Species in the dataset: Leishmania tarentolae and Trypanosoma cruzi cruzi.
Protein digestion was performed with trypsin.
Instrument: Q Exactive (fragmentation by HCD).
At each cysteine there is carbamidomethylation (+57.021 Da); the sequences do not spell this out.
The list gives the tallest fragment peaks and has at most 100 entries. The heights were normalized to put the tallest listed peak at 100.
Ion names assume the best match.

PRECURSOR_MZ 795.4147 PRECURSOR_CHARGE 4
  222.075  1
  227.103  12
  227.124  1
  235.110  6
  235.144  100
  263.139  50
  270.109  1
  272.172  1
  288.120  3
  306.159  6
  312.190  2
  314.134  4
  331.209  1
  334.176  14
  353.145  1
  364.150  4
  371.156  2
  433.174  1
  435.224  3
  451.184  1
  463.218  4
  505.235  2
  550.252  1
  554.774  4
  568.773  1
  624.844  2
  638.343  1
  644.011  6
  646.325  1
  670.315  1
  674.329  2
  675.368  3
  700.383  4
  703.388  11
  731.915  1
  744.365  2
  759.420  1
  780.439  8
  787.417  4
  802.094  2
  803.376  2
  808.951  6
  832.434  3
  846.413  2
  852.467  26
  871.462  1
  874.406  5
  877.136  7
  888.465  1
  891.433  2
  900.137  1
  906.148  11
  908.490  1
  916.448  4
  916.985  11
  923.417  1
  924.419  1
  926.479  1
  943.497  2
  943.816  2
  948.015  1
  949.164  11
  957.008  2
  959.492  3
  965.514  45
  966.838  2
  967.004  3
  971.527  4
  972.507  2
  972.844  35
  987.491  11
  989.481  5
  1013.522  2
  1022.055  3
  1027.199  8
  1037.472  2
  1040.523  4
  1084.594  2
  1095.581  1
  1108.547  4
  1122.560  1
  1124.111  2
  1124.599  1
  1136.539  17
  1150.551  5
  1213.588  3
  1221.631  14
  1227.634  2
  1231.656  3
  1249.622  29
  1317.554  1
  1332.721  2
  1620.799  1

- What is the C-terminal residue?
  R = arginine.

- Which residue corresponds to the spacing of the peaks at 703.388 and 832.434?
  That is a gap of 129.046, so it matches glutamate (E) (residue mass 129.043).

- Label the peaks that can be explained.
  235.144 a2+, 263.139 b2+, 965.514 y17++, 972.844 y26+++, 1249.622 b11+, 852.467 y15++, 1136.539 b10+, 334.176 b3+, 1221.631 a11+, 227.103 internal-PE, 703.388 y6+, 916.985 y16++, 949.164 y25+++, 906.148 y24+++, 1027.199 y27+++, 780.439 y13++, 877.136 y23+++, 808.951 y14++, 235.110 internal-YA, 644.011 y17+++, 989.481 b9+, 1108.547 a10+, 463.218 b4+, 314.134 internal-ESP, 700.383 internal-PERGFL, 364.150 internal-YAE, 288.120 internal-AES, 832.434 y7+, 1231.656 y10-NH3+, 675.368 y11++, 1022.055 y18++, 435.224 a4+, 1124.111 y20++, 957.008 y17-NH3++, 1332.721 y11-NH3+, 1084.594 y9-NH3+, 371.156 internal-PESG, 312.190 internal-PLT, 624.844 y10++, 331.209 y3+, 568.773 b10++, 1095.581 y19++, 550.252 b5+, 270.109 internal-AES-H2O, 451.184 internal-YAES, 731.915 y12++

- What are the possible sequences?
  VYAESPERGFLPESGPLTFIREPFQGVR
Estimated probability: 99%

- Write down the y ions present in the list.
  y3, y6, y7, y10, y11, y12, y13, y14, y15, y16, y17, y18, y19, y20, y23, y24, y25, y26 and y27.